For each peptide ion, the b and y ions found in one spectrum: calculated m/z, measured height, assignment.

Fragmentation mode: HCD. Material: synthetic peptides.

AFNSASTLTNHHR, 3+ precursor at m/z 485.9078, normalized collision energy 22
(175.119, 12) <y(1)>; (219.113, 125) <b(2)>; (312.178, 6) <y(2)>; (333.156, 19) <b(3)>; (420.188, 12) <b(4)>; (439.733, 14) <y(7)++>
(449.237, 11) <y(3)>; (483.249, 90) <y(8)++>; (491.225, 4) <b(5)>; (518.768, 105) <y(9)++>; (562.284, 241) <y(10)++>; (563.280, 5) <y(4)>
(619.305, 999) <y(11)++>; (664.327, 14) <y(5)>; (692.839, 57) <y(12)++>; (878.459, 4) <y(7)>; (965.491, 13) <y(8)>

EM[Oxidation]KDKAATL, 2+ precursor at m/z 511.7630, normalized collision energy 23
(132.102, 280) <y(1)>; (233.150, 999) <y(2)>; (277.085, 396) <b(2)>; (446.216, 840) <b(8)++>; (447.242, 805) <y(8)++>; (746.441, 740) <y(7)>
(790.376, 320) <b(7)>

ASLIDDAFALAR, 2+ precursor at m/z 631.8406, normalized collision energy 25
(159.076, 46) <b(2)>; (175.119, 36) <y(1)>; (246.156, 58) <y(2)>; (272.160, 234) <b(3)>; (359.240, 44) <y(3)>; (385.245, 114) <b(4)>
(430.277, 98) <y(4)>; (496.264, 103) <y(9)++>; (500.271, 99) <b(5)>; (552.806, 107) <y(10)++>; (577.346, 224) <y(5)>; (648.383, 172) <y(6)>
(763.410, 406) <y(7)>; (833.404, 30) <b(8)>; (878.437, 999) <y(8)>; (991.521, 338) <y(9)>; (1104.605, 38) <y(10)>

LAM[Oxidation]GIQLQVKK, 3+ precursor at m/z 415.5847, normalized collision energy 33
(147.113, 999) <y(1)>; (185.128, 596) <b(2)>; (275.208, 628) <y(2)>; (374.276, 477) <y(3)>; (389.185, 395) <b(4)>; (457.295, 287) <y(8)++>
(502.269, 296) <b(5)>; (502.335, 315) <y(4)>; (530.813, 383) <y(9)++>; (566.331, 581) <y(10)++>; (615.419, 562) <y(5)>; (630.328, 171) <b(6)>
(743.477, 616) <y(6)>; (913.583, 593) <y(8)>

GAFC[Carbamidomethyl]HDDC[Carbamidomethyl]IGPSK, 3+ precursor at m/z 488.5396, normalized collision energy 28
(129.066, 198) <b(2)>; (147.113, 96) <y(1)>; (166.102, 12) <y(3)++>; (194.613, 29) <y(4)++>; (234.145, 44) <y(2)>; (251.155, 25) <y(5)++>
(276.134, 14) <b(3)>; (331.198, 157) <y(3)>; (388.219, 635) <y(4)>; (482.158, 19) <b(8)++>; (501.303, 142) <y(5)>; (514.727, 289) <y(9)++>
(594.742, 450) <y(10)++>; (661.334, 70) <y(6)>; (668.276, 999) <y(11)++>; (703.795, 18) <y(12)++>; (776.361, 36) <y(7)>; (803.278, 33) <b(7)>
(891.388, 93) <y(8)>; (963.308, 85) <b(8)>; (1028.447, 82) <y(9)>

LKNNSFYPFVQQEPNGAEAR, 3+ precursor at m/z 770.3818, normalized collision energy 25
(175.119, 19) <y(1)>; (242.186, 27) <b(2)>; (246.156, 64) <y(2)>; (356.229, 6) <b(3)>; (357.680, 283) <y(7)++>; (375.199, 45) <y(3)>
(422.201, 12) <y(8)++>; (434.222, 6) <b(7)++>; (446.236, 11) <y(4)>; (470.272, 12) <b(4)>; (482.748, 35) <b(8)++>; (486.231, 40) <y(9)++>
(503.257, 59) <y(5)>; (550.260, 57) <y(10)++>; (556.282, 48) <b(9)++>; (557.304, 19) <b(5)>; (599.794, 34) <y(11)++>; (605.816, 42) <b(10)++>
(617.300, 50) <y(6)>; (669.846, 55) <b(11)++>; (704.373, 76) <b(6)>; (714.353, 999) <y(7)>; (721.855, 277) <y(13)++>; (733.875, 62) <b(12)++>
(798.396, 98) <b(13)++>; (803.386, 83) <y(14)++>; (843.396, 261) <y(8)>; (867.436, 271) <b(7)>; (971.454, 226) <y(9)>; (1099.513, 145) <y(10)>
(1111.557, 119) <b(9)>; (1198.581, 32) <y(11)>; (1210.625, 137) <b(10)>; (1338.684, 55) <b(11)>; (1466.743, 12) <b(12)>; (1595.785, 26) <b(13)>